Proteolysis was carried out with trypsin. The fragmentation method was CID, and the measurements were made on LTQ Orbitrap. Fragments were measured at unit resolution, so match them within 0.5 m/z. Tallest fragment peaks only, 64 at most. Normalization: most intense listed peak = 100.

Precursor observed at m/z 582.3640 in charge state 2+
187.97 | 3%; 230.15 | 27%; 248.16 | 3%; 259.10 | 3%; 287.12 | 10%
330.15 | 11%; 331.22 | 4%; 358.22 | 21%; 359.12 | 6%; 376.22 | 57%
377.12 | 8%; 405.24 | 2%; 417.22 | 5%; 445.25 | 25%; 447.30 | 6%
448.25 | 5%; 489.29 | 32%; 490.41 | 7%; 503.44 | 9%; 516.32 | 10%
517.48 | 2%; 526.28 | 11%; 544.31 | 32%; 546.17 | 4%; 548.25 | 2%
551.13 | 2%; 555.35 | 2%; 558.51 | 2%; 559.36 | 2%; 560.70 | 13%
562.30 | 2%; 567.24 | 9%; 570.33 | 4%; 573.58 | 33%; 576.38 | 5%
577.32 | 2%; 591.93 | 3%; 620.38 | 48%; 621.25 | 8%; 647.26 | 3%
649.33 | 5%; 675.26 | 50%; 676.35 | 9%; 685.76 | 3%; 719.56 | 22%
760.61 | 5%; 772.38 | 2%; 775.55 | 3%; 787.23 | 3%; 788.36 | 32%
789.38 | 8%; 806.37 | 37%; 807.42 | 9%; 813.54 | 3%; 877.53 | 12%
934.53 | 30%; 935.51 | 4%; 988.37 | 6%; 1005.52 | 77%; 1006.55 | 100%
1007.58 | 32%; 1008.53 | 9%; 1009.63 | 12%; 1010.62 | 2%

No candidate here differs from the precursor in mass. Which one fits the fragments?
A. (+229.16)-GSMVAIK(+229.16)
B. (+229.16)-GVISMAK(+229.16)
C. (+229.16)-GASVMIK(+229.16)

C, that is, (+229.16)-GASVMIK(+229.16).

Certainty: 0.99
Ion assignments: a1+ at 259.10 | b1+ at 287.12 | a2+ at 330.15 | b2+ at 358.22 | y1+ at 376.22 | y1+ isotope at 377.12 | a3+ at 417.22 | b3+ at 445.25 | y2+ at 489.29 | y2+ isotope at 490.41 | a4+ at 516.32 | b4-H2O+ at 526.28 | b4+ at 544.31 | precursor-H2O++ at 573.58 | y3+ at 620.38 | y3+ isotope at 621.25 | b5+ at 675.26 | b5+ isotope at 676.35 | y4+ at 719.56 | b6+ at 788.36 | y5+ at 806.37 | y5+ isotope at 807.42 | y6+ at 877.53